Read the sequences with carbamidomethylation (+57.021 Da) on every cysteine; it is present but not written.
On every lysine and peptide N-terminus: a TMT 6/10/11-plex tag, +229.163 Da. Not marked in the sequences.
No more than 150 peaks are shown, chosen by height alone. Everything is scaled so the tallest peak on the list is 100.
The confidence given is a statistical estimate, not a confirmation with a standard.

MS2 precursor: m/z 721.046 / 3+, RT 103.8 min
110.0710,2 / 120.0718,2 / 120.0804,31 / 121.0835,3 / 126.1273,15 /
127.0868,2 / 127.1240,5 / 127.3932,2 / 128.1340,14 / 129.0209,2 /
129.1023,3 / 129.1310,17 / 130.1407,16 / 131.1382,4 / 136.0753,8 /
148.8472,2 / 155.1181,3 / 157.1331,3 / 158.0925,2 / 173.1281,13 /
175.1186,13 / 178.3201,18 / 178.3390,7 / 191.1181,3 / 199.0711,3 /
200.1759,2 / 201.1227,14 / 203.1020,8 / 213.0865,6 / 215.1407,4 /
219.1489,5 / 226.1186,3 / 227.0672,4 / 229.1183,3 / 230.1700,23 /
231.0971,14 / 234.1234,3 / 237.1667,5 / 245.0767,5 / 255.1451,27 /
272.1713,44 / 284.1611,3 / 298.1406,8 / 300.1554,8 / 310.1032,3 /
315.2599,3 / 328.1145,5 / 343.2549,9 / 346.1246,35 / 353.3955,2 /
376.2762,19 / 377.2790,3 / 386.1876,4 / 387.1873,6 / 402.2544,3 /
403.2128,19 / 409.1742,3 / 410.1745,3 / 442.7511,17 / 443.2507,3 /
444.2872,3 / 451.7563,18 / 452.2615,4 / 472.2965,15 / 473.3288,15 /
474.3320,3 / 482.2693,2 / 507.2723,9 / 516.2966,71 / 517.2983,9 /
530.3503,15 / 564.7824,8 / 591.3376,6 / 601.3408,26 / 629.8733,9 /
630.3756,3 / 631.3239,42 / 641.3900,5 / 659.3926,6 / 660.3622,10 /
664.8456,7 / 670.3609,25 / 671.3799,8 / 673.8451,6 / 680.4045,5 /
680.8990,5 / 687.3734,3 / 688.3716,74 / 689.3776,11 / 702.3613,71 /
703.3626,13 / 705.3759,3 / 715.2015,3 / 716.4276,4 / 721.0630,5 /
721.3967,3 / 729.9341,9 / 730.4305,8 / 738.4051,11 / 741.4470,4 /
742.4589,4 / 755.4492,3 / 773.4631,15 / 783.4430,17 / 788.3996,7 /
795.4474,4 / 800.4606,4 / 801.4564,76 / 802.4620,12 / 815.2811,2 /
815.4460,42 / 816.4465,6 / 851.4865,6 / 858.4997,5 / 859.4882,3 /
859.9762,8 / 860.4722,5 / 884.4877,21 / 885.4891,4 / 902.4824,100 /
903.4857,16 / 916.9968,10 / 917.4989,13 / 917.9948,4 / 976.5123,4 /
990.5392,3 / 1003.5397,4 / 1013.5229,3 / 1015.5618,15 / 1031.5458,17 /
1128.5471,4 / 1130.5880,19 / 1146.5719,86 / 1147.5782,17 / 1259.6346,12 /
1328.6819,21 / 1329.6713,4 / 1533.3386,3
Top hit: IEESITEDLSLADLMPR - 99%
Calculated mass: 2160.1187 Da; Share of listed intensity explained: 71%; Bond coverage: 15 of 16; Order not shown by the fragments: T6-E7
Peak assignments: 175.1186 (y1 +R), 272.1713 (y2 +P), 403.2128 (y3 +M), 516.2966 (y4 +L), 631.3239 (y5 +D), 702.3613 (y6 +A), 815.4460 (y7 +L), 902.4824 (y8 +S), 1015.5618 (y9 +L), 1130.5880 (y10 +D), 343.2549 (b1 +I), 472.2965 (b2 +E), 601.3408 (b3 +E), 688.3716 (b4 +S), 801.4564 (b5 +I), 1031.5458 (b7 +TE), 1146.5719 (b8 +D), 158.0925 (y1-NH3), 255.1451 (y2-NH3), 386.1876 (y3-NH3), 670.3609 (b4-H2O), 783.4430 (b5-H2O), 884.4877 (b6-H2O), 1328.6819 (b10-H2O), 315.2599 (a1), 773.4631 (a5), 173.1281 (internal SI-CO), 201.1227 (internal SI), 203.1020 (internal TE-CO), 213.0865 (internal TE-H2O), 215.1407 (internal IT), 227.0672 (internal ED-H2O), 229.1183 (internal DL), 231.0971 (internal TE), 245.0767 (internal ED), 300.1554 (internal LAD), 328.1145 (internal EES-H2O), 346.1246 (internal EES), 387.1873 (internal SLAD), 230.1700 (whole tag), 126.1273 (reporter ion), 127.1240 (reporter ion), 128.1340 (reporter ion), 129.1310 (reporter ion), 130.1407 (reporter ion), 131.1382 (reporter ion), 517.2983 (y4 isotope), 689.3776 (b4 isotope), 703.3626 (y6 isotope), 802.4620 (b5 isotope), 816.4465 (y7 isotope), 885.4891 (b6-H2O isotope), 903.4857 (y8 isotope), 1147.5782 (b8 isotope)

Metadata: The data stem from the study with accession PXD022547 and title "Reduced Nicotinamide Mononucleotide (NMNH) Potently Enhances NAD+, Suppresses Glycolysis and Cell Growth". The sample was taken from Homo sapiens. The sample: material: cultured cells. The sample was digested using trypsin. The measurements used Orbitrap Fusion Lumos as the mass spectrometer and HCD for fragmentation.